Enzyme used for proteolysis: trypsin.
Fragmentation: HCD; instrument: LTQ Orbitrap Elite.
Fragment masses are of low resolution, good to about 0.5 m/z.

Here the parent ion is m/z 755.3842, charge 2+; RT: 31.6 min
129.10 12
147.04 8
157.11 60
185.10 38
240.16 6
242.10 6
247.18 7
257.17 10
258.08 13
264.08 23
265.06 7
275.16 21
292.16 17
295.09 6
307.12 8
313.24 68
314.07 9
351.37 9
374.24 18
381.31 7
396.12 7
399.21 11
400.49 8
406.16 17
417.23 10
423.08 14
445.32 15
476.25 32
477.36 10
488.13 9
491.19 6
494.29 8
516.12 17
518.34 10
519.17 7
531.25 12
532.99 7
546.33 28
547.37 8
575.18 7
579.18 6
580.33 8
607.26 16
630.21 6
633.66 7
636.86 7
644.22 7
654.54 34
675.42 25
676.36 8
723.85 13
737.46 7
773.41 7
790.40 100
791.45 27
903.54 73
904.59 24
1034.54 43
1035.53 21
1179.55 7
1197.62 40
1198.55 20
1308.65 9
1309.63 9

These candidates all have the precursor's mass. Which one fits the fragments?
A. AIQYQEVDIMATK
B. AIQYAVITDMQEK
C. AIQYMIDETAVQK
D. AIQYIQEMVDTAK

Chosen: C (AIQYMIDETAVQK).

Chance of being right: 0.99
Marked peaks: y1 +K 147.04 | y2 +Q 275.16 | y3 +V 374.24 | y4 +A 445.32 | y5 +T 546.33 | y6 +E 675.42 | y7 +D 790.40 | y8 +I 903.54 | y9 +M 1034.54 | y10 +Y 1197.62 | b2 +AI 185.10 | b3 +Q 313.24 | b4 +Y 476.25 | b5 +M 607.26 | y1-H2O 129.10 | y2-H2O 257.17 | y2-NH3 258.08 | y7-NH3 773.41 | y10-H2O 1179.55 | y11-NH3 1308.65 | y11-H2O^2+ 654.54 | b3-H2O 295.09 | a2 157.11 | a5 579.18 | b4 isotope 477.36 | y5 isotope 547.37 | y6 isotope 676.36 | y7 isotope 791.45 | y8 isotope 904.59 | y9 isotope 1035.53 | y10 isotope 1198.55 | y11-NH3 isotope 1309.63